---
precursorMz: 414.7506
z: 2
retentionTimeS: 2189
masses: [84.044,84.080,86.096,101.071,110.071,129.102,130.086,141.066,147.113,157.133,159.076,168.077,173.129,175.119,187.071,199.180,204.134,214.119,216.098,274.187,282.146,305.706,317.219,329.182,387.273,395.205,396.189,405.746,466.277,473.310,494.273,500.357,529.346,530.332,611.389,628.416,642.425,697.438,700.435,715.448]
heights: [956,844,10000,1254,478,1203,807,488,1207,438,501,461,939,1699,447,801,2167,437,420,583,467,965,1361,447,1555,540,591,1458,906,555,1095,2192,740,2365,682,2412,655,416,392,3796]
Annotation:
mz,ion
147.11,y1
204.13,y2
317.22,y3
473.31,y5
530.33,y6
700.44,y8
129.10,y1-H2O
130.09,y1-NH3
168.08,b2-H2O
282.15,b3-NH3
395.21,b5-H2O
396.19,b5-NH3
494.27,b6-H2O
101.07,a1
405.75,precursor-H2O(2+)
214.12,int(GGV)
84.04,immonium Q-NH3
84.08,immonium K-NH3
86.10,immonium L/I
Assignment: QGLGGVLGK 99%
Modifications: none
Elemental formula: C36H65N11O11
Explained intensity: 57%
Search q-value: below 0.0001
Probable second peptide in the scan: LSQILVR [z=2] - y1 175.12, y2 274.19, b3 329.18, y3 387.27, y4 500.36, y5 628.42, y6 715.45

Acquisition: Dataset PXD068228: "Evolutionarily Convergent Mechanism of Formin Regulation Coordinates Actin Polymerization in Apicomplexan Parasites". Sample from Toxoplasma gondii ME49. Conditions of this sample: strain: ME49; extract: in-gel tryptic digest. The enzyme used for digestion was trypsin. The instrument was Orbitrap Eclipse.